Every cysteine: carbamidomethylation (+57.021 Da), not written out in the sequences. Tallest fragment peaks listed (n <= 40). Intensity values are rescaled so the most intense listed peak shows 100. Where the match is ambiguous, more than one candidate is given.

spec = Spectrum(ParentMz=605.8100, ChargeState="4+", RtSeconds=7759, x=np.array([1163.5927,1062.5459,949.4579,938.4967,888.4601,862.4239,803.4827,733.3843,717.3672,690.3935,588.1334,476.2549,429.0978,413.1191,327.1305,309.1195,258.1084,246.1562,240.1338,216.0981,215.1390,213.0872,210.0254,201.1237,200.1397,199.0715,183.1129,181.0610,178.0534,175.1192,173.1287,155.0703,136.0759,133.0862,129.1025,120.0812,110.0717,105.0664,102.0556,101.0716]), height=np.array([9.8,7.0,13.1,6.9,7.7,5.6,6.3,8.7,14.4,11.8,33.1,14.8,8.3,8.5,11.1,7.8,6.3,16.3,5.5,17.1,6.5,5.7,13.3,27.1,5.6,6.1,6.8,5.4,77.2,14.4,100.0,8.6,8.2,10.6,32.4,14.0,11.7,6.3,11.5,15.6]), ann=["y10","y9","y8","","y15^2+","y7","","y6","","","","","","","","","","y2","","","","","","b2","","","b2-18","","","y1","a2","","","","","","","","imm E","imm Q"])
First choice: SLESQ[+0.9840]VENLQKTLSEKETEAR [0.55]; or SLESQVEN[+0.9840]LQKTLSEKETEAR [0.25]; or SLESQVENLQ[+0.9840]KTLSEKETEAR [0.10]; or SLESQVENLQKTLSEKETEAR via the M+1 peak [0.05]
From protein: Nucleoprotein TPR (TPR, P12270) | Precursor neutral mass: 2419.211 Da

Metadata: Origin (species): Homo sapiens. Proteolysis was carried out with trypsin. Tandem mass spectra were obtained by HCD.